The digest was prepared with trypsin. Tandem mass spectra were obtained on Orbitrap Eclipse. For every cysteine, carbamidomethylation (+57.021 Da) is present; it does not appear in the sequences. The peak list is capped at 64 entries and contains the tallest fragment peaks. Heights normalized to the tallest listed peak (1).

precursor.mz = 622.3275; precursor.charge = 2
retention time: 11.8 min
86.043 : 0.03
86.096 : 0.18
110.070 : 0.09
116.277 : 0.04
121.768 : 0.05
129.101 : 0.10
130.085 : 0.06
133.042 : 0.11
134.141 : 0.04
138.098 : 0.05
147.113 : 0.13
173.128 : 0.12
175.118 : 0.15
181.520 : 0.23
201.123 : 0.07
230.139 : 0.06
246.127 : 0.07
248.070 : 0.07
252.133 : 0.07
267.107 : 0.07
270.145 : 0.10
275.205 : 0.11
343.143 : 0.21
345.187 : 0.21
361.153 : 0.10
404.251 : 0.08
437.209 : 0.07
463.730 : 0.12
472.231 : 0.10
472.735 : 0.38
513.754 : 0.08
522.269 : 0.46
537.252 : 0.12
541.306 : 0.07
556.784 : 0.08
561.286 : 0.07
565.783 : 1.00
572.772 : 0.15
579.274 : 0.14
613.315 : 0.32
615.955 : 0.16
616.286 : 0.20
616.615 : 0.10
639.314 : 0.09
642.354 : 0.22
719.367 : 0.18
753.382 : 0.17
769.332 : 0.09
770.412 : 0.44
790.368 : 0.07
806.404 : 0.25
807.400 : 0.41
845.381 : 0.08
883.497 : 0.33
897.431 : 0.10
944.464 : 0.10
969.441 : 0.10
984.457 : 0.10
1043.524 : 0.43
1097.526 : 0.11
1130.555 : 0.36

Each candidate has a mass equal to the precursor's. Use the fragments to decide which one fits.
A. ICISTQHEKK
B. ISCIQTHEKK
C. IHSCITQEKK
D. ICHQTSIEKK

Result: B, ISCIQTHEKK. Matched ions (b and y): 9 for A, 15 for B, 7 for C and 7 for D.

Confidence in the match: 99%
Peak identities:
147.113 y1
275.205 y2
404.251 y3
541.306 y4
642.354 y5
770.412 y6
883.497 y7
1043.524 y8
522.269 y8(2+)
1130.555 y9
565.783 y9(2+)
201.123 b2
361.153 b3
969.441 b8
1097.526 b9
129.101 y1-H2O
130.085 y1-NH3
753.382 y6-NH3
513.754 y8-NH3(2+)
343.143 b3-H2O
173.128 a2
613.315 prec-H2O(2+)
248.070 int(SC)
267.107 int(HE)
86.096 immonium L/I
110.070 immonium H
133.042 immonium C(cam)